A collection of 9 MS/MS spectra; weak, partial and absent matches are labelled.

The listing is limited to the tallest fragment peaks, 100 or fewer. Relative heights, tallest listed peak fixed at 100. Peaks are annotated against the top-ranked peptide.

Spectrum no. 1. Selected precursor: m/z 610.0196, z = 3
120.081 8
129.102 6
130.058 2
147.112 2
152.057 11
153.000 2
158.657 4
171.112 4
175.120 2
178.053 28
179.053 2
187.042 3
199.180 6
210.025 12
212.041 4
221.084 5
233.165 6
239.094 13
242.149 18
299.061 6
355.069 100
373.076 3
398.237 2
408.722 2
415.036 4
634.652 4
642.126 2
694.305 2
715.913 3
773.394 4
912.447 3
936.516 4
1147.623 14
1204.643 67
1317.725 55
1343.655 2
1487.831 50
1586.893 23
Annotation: 175.120: y1 +R, 936.516: y9, 1147.623: y11 +PN, 1204.643: y12 +G, 1317.725: y13 +I, 715.913: y14++ +I, 1487.831: y15 +G, 1586.893: y16 +V, 242.149: b3 +GAI, 398.237: b5 +VG, 171.112: internal-GI, 120.081: immonium F
Leading candidate: GAIVGIIGPNGAGKSTLFR
Reliability: probable, 90%
Theoretical neutral mass: 1827.0367 Da | Share of listed intensity explained: 51% | Bond coverage: 8 of 18 | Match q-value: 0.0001 | Organism: Escherichia coli

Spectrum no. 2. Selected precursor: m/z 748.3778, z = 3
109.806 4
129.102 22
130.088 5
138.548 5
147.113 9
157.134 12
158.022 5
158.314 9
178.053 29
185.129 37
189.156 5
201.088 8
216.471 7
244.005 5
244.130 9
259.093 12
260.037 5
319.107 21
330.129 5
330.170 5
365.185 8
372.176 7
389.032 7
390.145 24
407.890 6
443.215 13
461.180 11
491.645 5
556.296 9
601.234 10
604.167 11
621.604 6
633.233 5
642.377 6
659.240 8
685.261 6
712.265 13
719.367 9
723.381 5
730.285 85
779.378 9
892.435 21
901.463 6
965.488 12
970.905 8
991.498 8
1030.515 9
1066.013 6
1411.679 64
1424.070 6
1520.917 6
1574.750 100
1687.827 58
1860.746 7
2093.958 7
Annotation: 147.113: y1 +K, 892.435: y9, 991.498: y10 +V, 1411.679: y14, 1574.750: y15 +Y, 1687.827: y16 +I, 965.488: y18++ +EI, 185.129: b2 +LA, 443.215: b4 +EE, 556.296: b5 +I, 129.102: y1-H2O, 130.088: y1-NH3, 157.134: a2, 201.088: internal-AE, 259.093: internal-EE, 330.129: internal-AEE, 372.176: internal-EEI
Leading candidate: LAEEIIYGPEHVSTGASNDIK
Reliability: probable, 90%
Theoretical neutral mass: 2242.1117 Da | Share of listed intensity explained: 50% | Bond coverage: 9 of 20 | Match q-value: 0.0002 | Organism: Escherichia coli

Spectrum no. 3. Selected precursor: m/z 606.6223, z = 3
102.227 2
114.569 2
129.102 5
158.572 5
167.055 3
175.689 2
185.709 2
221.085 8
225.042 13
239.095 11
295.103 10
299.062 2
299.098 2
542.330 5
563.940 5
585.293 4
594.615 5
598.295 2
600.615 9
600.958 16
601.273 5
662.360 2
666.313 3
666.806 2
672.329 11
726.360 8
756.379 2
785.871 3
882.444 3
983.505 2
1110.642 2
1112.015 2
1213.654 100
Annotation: 726.360: y5, 882.444: y7 +GV, 983.505: y8 +T, 666.313: y11++ +STC[Carbamidomethyl], 129.102: y1-H2O, 662.360: y5-CH4SO, 785.871: y13-NH3++, 585.293: precursor-CH4SO+++, 600.615: precursor-H2O+++, 600.958: precursor-NH3+++
Leading candidate: ETQKSTC[Carbamidomethyl]TGVEM[Oxidation]FRK
Reliability: probable, 90%
Theoretical neutral mass: 1816.8448 Da | Share of listed intensity explained: 22% | Bond coverage: 4 of 14 | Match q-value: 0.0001 | Organism: Escherichia coli

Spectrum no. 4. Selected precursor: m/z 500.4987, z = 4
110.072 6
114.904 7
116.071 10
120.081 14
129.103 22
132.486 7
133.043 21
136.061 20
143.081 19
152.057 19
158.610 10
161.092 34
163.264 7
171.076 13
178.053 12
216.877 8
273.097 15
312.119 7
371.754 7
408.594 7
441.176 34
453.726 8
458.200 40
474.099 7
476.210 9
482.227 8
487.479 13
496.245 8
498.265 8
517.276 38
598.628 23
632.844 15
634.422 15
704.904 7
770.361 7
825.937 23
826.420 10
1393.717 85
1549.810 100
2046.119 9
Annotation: 476.210: y4, 632.844: y10++, 1393.717: y11 +E, 498.265: y12+++ +V, 1549.810: y13 +G, 517.276: y13+++, 825.937: y14++ +T, 458.200: y4-H2O, 171.076: b2-H2O, 161.092: a2, 496.245: precursor-NH3++++, 120.081: immonium F, 133.043: immonium C(cam)
Leading candidate: STC[Carbamidomethyl]TGVEMFRKLLDEGR
Reliability: probable, 90%
Theoretical neutral mass: 1997.9663 Da | Share of listed intensity explained: 56% | Bond coverage: 6 of 16 | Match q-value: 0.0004 | Organism: Escherichia coli

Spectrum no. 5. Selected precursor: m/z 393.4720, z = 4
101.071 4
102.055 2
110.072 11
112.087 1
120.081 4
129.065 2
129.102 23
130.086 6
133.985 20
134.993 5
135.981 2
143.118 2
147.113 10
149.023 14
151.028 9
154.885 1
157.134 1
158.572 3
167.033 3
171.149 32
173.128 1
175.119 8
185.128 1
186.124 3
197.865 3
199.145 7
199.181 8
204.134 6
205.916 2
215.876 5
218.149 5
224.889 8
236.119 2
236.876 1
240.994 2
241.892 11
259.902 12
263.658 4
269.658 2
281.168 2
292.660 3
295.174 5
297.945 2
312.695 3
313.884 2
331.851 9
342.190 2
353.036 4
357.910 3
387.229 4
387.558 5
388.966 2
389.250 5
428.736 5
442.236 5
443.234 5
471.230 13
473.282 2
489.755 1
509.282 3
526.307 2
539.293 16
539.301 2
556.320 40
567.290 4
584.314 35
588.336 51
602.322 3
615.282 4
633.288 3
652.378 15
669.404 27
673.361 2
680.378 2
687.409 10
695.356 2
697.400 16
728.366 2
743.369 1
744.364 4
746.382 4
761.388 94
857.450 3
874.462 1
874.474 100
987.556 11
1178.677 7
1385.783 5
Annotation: 147.113: y1 +K, 204.134: y2 +G, 295.174: y5++ +RQT, 761.388: y7 +GD, 874.474: y8 +I, 987.556: y9 +I, 1385.783: y12 +REL, 342.190: b3 +GQR, 471.230: b4 +E, 236.119: b4++, 584.314: b5 +L, 292.660: b5++, 697.400: b6 +I, 129.102: y1-H2O, 130.086: y1-NH3, 186.124: y2-H2O, 744.364: y7-NH3, 857.450: y8-NH3, 428.736: y8-H2O++, 567.290: b5-NH3, 443.234: a4, 556.320: a5, 669.404: a6, 388.966: precursor-H2O++++, 442.236: internal-IGDR, 101.071: immonium Q, 102.055: immonium E, 112.087: immonium R-NH3
Leading candidate: GQRELIIGDRQTGK
Reliability: confident, 99%
Theoretical neutral mass: 1569.8587 Da | Share of listed intensity explained: 55% | Bond coverage: 9 of 13 | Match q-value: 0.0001 | Organism: Escherichia coli

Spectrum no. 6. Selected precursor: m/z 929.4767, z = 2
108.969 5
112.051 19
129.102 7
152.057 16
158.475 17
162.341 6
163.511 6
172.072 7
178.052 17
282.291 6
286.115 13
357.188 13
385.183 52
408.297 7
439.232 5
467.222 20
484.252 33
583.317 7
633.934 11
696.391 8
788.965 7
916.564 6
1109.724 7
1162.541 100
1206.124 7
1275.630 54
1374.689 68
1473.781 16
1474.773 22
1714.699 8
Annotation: 1162.541: y11, 1275.630: y12 +L, 1374.689: y13 +V, 1473.781: y14 +V, 172.072: b2 +GN, 286.115: b3 +N, 385.183: b4 +V, 484.252: b5 +V, 583.317: b6 +V, 696.391: b7 +L, 129.102: y1-H2O, 467.222: b5-NH3, 357.188: a4, 1474.773: y14 isotope
Leading candidate: GNNVVVLGTQWGDEGKGK
Reliability: probable, 90%
Theoretical neutral mass: 1856.9381 Da | Share of listed intensity explained: 74% | Bond coverage: 6 of 17 | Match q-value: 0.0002 | Organism: Escherichia coli

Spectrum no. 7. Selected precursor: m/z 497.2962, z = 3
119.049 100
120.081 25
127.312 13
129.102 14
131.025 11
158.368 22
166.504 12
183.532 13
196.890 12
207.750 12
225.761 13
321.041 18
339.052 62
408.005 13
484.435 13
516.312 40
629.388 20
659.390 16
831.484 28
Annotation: 516.312: y4, 629.388: y5 +L, 831.484: y7 +TT, 659.390: b6, 120.081: immonium F
Leading candidate: NKLFGVTTLDIIR
Reliability: probable, 90%
Theoretical neutral mass: 1488.8664 Da | Share of listed intensity explained: 28% | Bond coverage: 3 of 12 | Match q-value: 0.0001 | Organism: Escherichia coli

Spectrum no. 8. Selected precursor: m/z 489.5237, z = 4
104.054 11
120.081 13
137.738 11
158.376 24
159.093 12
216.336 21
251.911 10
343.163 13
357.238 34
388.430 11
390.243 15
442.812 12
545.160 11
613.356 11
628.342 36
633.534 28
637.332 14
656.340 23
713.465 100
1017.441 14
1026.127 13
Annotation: 390.243: y3 +SKR, 713.465: y6 +PLI, 357.238: y6++, 656.340: b6, 628.342: a6, 343.163: internal-NDI, 104.054: immonium M
Leading candidate: AADRELMNDIIPLISKR
Reliability: possible, 60%

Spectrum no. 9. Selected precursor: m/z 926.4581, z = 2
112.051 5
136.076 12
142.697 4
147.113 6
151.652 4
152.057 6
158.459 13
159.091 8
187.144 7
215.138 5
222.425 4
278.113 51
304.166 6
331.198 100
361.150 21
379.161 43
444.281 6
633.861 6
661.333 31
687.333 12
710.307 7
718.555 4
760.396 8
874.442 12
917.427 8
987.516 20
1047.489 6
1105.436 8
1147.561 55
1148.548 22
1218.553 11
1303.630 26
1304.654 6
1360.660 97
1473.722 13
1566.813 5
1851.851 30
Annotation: 147.113: y1 +K, 331.198: y3 +PS, 444.281: y4 +I, 661.333: y6 +GC[Carbamidomethyl], 760.396: y7 +V, 874.442: y8 +N, 987.516: y9 +L, 1147.561: y10 +C[Carbamidomethyl], 1303.630: y12 +GV, 1360.660: y13 +G, 278.113: b2 +YN, 379.161: b3 +T, 361.150: b3-H2O, 687.333: b7-H2O, 187.144: internal-TL-CO, 215.138: internal-TL, 136.076: immonium Y
Leading candidate: YNTLGGVC[Carbamidomethyl]LNVGC[Carbamidomethyl]IPSK
Reliability: confident, 99%
Theoretical neutral mass: 1850.9019 Da | Share of listed intensity explained: 74% | Bond coverage: 12 of 16 | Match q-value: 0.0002 | Organism: Escherichia coli

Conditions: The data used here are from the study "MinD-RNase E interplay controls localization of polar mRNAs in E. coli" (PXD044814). The biological material was derived from Escherichia coli. Enzyme used for proteolysis: trypsin. The instrument used was Q Exactive Plus. The peak lists were processed by MaxQuant, which moves fragments of known charge to their 1+ m/z.